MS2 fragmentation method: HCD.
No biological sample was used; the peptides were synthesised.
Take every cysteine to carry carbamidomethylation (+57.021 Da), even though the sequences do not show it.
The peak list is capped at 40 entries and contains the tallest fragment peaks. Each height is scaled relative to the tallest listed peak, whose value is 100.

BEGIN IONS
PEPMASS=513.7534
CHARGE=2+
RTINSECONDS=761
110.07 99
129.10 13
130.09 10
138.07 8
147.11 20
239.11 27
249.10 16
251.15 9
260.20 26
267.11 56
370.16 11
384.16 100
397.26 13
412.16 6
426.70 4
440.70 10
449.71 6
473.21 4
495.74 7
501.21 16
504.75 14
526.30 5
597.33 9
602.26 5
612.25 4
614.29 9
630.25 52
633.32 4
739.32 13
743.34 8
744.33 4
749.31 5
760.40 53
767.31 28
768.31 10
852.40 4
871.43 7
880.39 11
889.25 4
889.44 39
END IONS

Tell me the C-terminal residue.
Lysine, i.e. K.

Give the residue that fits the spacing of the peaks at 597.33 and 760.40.
Observed 163.07, residue mass 163.06, matched to tyrosine (Y).

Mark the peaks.
147.11 [y1], 260.20 [y2], 397.26 [y3], 526.30 [y4], 597.33 [y5], 760.40 [y6], 889.44 [y7], 267.11 [b2], 501.21 [b4], 630.25 [b5], 767.31 [b6], 384.16 [b6^2], 880.39 [b7], 440.70 [b7^2], 129.10 [y1-H2O], 130.09 [y1-NH3], 871.43 [y7-H2O], 249.10 [b2-H2O], 412.16 [b3-H2O], 612.25 [b5-H2O], 239.11 [a2], 473.21 [a4], 602.26 [a5], 739.32 [a6], 852.40 [a7], 504.75 [parent-H2O^2], 251.15 [internal HL], 110.07 [immonium H]

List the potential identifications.
- HEYAEHLK, probability 99%

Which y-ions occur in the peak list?
y1, y2, y3, y4, y5, y6 and y7.